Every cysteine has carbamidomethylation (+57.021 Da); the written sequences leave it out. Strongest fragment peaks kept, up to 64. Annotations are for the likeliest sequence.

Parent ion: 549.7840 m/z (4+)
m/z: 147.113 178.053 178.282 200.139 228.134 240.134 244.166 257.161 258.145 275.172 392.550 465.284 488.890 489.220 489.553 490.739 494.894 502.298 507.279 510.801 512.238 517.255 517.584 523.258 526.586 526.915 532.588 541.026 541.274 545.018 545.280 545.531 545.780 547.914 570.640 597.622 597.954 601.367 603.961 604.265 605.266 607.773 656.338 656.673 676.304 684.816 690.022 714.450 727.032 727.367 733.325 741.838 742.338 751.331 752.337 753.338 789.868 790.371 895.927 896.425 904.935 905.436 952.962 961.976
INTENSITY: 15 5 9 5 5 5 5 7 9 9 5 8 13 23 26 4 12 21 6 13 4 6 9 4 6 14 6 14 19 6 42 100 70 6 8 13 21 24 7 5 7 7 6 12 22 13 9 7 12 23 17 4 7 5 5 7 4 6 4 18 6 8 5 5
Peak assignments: 147.113 y1 +K, 275.172 y2 +Q, 502.298 y4 +NI, 601.367 y5 +V, 714.450 y6 +L, 570.640 y14^3, 656.338 y16^3 +QE, 690.022 y17^3 +T, 684.816 b11^2, 741.838 b12^2 +N, 494.894 b12^3, 532.588 b13^3 +L, 904.935 b15^2 +VN, 257.161 y2-18, 258.145 y2-17, 607.773 b10-17^2, 676.304 b11-17^2, 733.325 b12-17^2, 789.868 b13-17^2, 895.927 b15-18^2, 896.425 b15-17^2, 952.962 b16-17^2, 545.280 precursor-18^4, 545.531 precursor-17^4, 200.139 internal NL-28, 228.134 internal NL, 545.780 precursor-17^4 isotope, 656.673 y16^3 isotope, 742.338 b12^2 isotope, 790.371 b13-17^2 isotope, 905.436 b15^2 isotope
Match: QTQEERSRSEHNLVNIQK (99%)
Chemical formula: C89H150N32O33; Monoisotopic mass: 2195.1043 Da; Precursor mass error: +1.2 ppm; Explained intensity: 60%; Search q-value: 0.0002; Order not fixed by the main ion series: Q3-E4, E5-H11

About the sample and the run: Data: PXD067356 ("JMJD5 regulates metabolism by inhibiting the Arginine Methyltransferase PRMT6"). The study's record names Homo sapiens and Mus musculus. The digestion used trypsin. Spectra were acquired by HCD fragmentation; the instrument was Orbitrap Fusion Lumos.